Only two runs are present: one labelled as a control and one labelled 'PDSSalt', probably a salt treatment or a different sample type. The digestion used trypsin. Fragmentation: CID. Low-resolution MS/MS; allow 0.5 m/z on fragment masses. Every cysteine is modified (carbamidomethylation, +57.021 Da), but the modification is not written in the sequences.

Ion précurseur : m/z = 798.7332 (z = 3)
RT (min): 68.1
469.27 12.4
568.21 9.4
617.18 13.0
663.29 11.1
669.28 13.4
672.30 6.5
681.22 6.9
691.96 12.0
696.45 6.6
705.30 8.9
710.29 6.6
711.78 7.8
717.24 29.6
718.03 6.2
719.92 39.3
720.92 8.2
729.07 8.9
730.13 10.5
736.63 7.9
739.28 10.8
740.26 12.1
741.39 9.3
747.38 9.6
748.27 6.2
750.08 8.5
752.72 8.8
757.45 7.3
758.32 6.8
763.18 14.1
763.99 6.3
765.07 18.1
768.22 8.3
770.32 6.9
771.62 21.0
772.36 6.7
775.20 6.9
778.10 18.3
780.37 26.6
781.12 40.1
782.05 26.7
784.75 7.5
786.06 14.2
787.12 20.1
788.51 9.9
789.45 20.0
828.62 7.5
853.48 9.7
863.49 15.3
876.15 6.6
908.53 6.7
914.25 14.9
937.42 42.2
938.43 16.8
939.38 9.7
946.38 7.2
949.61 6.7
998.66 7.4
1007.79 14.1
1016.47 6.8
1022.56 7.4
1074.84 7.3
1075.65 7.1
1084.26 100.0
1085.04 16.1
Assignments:
mz,ion
669.28,y5
740.26,y6 +A
853.48,y7 +L
1016.47,y8 +Y
765.07,y13++
949.61,y17++
1084.26,y20++ +PAT
696.45,b7
937.42,b10 +VAA
771.62,b15++
863.49,b17++ +LA
568.21,y4 or b6
914.25,b18++ or y16++
938.43,b10 M+1
Proposed peptides: {"NLPATAQVAAQQGQYLATCFNK": "high, 90%"}
PTMs: only the fixed ones | Molecular formula: C104H164N30O33S | Monoisotopic mass: 2393.1798 Da | Matched intensity: 33% | Bond coverage: 9 of 21 | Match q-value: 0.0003 | Order not shown by the fragments: N1-L2, P3-T5, A6-Q7, V8-A9, Q11-Q14, T18-K22